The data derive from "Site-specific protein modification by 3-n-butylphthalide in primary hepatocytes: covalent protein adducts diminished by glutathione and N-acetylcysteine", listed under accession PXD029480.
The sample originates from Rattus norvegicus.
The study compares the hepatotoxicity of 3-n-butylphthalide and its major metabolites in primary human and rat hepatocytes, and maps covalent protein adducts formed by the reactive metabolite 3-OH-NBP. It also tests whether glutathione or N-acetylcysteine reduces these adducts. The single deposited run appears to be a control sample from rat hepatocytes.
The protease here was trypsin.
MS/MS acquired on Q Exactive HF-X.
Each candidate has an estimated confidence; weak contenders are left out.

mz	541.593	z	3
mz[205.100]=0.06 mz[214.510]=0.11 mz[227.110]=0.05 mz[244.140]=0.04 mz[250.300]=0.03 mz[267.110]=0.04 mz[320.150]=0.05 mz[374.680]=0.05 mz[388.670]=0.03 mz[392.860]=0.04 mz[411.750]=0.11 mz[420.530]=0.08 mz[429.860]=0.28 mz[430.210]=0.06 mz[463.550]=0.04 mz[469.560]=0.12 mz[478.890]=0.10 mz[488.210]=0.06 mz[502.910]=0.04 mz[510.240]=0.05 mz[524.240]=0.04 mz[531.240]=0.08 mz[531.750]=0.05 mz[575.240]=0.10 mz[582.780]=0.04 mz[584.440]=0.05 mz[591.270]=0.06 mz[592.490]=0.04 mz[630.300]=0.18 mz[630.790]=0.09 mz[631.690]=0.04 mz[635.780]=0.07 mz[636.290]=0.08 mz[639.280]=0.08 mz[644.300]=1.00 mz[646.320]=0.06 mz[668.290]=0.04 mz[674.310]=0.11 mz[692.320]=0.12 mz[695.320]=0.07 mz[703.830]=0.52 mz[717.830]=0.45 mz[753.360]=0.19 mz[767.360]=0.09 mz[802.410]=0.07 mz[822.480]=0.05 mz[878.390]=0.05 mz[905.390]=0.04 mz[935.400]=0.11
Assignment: SRHEEHERPEFVA [99%]
Chemical formula: C69H103N23O23
Theoretical neutral mass: 1621.7597 Da
Share of listed intensity explained: 38%
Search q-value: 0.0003
Source protein: Cytochrome c oxidase subunit 6A1, mitochondrial (Cox6a1, P10818)
Residues: 63-75
Organism: Rattus norvegicus
Specificity: one end was not made by the enzyme
Residues the ladder does not order: S1-R2, H3-E4, P9-E10
Identified fragments: 644.300 (b10++); 717.830 (b11++); 767.360 (b12++); 531.240 (b8++); 639.280 (b5); 635.780 (b10-NH3++); 320.150 (b5++); 227.110 (b2-NH3); 510.240 (b4); 905.390 (b7); 244.140 (b2); 388.670 (b6++)